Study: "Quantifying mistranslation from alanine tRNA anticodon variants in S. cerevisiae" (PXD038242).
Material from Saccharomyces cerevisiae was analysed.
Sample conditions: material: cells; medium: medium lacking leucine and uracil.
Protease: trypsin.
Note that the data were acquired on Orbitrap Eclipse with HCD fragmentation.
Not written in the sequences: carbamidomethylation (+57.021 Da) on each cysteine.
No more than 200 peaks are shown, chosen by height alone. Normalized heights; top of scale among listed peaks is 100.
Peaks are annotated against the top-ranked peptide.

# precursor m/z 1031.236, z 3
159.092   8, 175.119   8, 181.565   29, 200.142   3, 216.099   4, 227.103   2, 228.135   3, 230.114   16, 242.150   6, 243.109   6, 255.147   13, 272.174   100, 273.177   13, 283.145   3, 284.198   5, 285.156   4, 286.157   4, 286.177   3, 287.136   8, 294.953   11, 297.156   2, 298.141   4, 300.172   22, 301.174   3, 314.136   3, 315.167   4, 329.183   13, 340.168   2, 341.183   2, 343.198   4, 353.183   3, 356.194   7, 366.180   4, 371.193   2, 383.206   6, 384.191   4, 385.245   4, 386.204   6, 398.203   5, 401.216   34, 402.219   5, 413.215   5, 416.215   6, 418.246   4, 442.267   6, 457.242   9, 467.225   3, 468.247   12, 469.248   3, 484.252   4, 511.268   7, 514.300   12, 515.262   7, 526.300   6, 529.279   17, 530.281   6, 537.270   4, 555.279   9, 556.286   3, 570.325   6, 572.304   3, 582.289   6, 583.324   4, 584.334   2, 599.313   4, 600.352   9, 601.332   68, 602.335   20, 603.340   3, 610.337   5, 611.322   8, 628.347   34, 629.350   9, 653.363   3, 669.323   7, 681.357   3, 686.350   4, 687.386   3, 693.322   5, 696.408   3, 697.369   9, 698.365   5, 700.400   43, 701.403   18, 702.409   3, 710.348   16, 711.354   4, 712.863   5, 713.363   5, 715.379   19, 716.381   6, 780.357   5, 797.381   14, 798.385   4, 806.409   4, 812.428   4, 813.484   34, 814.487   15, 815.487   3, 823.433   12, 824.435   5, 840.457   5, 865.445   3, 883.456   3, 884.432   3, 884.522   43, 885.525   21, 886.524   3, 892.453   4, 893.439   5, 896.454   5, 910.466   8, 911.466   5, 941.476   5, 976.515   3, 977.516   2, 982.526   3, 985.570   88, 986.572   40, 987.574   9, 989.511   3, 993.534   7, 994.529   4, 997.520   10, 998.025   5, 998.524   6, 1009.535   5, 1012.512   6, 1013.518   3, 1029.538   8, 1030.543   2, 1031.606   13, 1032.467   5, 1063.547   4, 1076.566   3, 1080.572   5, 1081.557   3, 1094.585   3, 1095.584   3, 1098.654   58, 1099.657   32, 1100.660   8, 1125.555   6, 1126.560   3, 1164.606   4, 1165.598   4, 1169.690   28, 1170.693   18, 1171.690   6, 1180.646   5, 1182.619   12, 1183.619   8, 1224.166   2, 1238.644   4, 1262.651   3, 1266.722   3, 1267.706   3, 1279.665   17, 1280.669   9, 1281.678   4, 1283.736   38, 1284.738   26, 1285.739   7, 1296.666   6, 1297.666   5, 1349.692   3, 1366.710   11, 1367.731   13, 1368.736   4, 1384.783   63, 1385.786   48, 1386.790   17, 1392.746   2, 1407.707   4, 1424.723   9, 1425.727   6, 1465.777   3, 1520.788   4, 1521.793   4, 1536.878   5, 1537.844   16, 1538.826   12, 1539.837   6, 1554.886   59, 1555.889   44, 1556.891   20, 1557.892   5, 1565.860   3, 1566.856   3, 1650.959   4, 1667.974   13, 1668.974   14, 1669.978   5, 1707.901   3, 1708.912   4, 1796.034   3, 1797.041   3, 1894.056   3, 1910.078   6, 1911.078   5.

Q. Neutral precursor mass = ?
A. The neutral mass is 3090.686 Da, from (m/z − 1.00728) × 3.

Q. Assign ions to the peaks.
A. 159.09 (imm(W)) | 175.12 (y1) | 200.14 (int QV-CO) | 216.10 (int TN) | 227.10 (int PE) | 228.14 (int QV) | 230.11 (int TQ) | 242.15 (int AK[+42.0106]) | 243.11 (int NQ) | 255.15 (y2-NH3) | 272.17 (y2) | 273.18 (y2 M+1) | 284.20 (int IK[+42.0106]) | 285.16 (int K[+42.0106]N) | 286.18 (int ALT) | 287.14 (int TNA) | 297.16 (int QVS-H2O) | 298.14 (int PEA) | 300.17 (b2) | 301.17 (b2 M+1) | 314.14 (int SPE) | 315.17 (int QVS) | 329.18 (int TQV) | 343.20 (int ITQ) | 353.18 (int EAK[+42.0106]-H2O) | 356.19 (int AK[+42.0106]N) | 371.19 (int EAK[+42.0106]) | 383.21 (b3-H2O) | 384.19 (y3-NH3) | 385.25 (int IK[+42.0106]T) | 386.20 (int K[+42.0106]TN) | 401.22 (b3) | 402.22 (b3 M+1) | 413.22 (int K[+42.0106]NQ) | 416.22 (int TQVS) | 442.27 (int ITQV) | 457.24 (int K[+42.0106]TNA) | 468.25 (int PEAK[+42.0106]) | 469.25 (int PEAK[+42.0106] M+1) | 484.25 (int AK[+42.0106]NQ) | 511.27 (b4-H2O) | 514.30 (y4) | 526.30 (int K[+42.0106]NQI) | 529.28 (b4) | 530.28 (b4 M+1) | 582.29 (int PEAK[+42.0106]N) | 583.32 (y5-H2O) | 600.35 (a5) | 601.33 (y5) | 602.34 (y5 M+1) | 603.34 (y5 M+2) | 610.34 (b5-H2O) | 611.32 (b5-NH3) | 628.35 (b5) | 629.35 (b5 M+1) | 687.39 (a6) | 697.37 (b6-H2O) | 700.40 (y6) | 701.40 (y6 M+1) | 702.41 (y6 M+2) | 710.35 (int PEAK[+42.0106]NQ) | 711.35 (int PEAK[+42.0106]NQ M+1) | 712.86 (b12++) | 713.36 (b12++ M+1) | 715.38 (b6) | 716.38 (b6 M+1) | 812.43 (b7) | 813.48 (y7) | 814.49 (y7 M+1) | 815.49 (y7 M+2) | 884.52 (y8) | 885.53 (y8 M+1) | 886.52 (y8 M+2) | 941.48 (b8) | 985.57 (y9) | 986.57 (y9 M+1) | 987.57 (y9 M+2) | 997.52 (b17++) | 998.03 (b17++ M+1) | 998.52 (b17++ M+2) | 1012.51 (b9) | 1013.52 (b9 M+1) | 1095.58 (b19-H2O++) | 1098.65 (y10) | 1099.66 (y10 M+1) | 1100.66 (y10 M+2) | 1164.61 (b10-H2O) | 1169.69 (y11) | 1170.69 (y11 M+1) | 1171.69 (y11 M+2) | 1180.65 (y21-NH3++) | 1182.62 (b10) | 1183.62 (b10 M+1) | 1224.17 (y22-NH3++) | 1283.74 (y12) | 1284.74 (y12 M+1) | 1285.74 (y12 M+2) | 1296.67 (b11) | 1297.67 (b11 M+1) | 1384.78 (y13) | 1385.79 (y13 M+1) | 1386.79 (y13 M+2) | 1424.72 (b12) | 1425.73 (b12 M+1) | 1520.79 (b13-NH3) | 1521.79 (b13-NH3 M+1) | 1536.88 (y14-H2O) | 1554.89 (y14) | 1555.89 (y14 M+1) | 1556.89 (y14 M+2) | 1557.89 (y14 M+3) | 1650.96 (y15-NH3) | 1667.97 (y15) | 1668.97 (y15 M+1) | 1669.98 (y15 M+2) | 1707.90 (b14) | 1708.91 (b14 M+1) | 1796.03 (y16) | 1797.04 (y16 M+1) | 1910.08 (y17) | 1911.08 (y17 M+1)

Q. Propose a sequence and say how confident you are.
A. WITQVSPEAK[+42.0106]NQIK[+42.0106]TNALTALVSIEPR
Est. probability: 90%
Other contenders: none

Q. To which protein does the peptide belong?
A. Importin subunit beta-1 (KAP95, Q06142), residues 84 to 110.

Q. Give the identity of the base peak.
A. m/z 272.174: y2, the last 2 residues (PR), charge 1+.

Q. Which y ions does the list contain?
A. y1, y2, y4, y5, y6, y7, y8, y9, y10, y11, y12, y13, y14, y15, y16 and y17.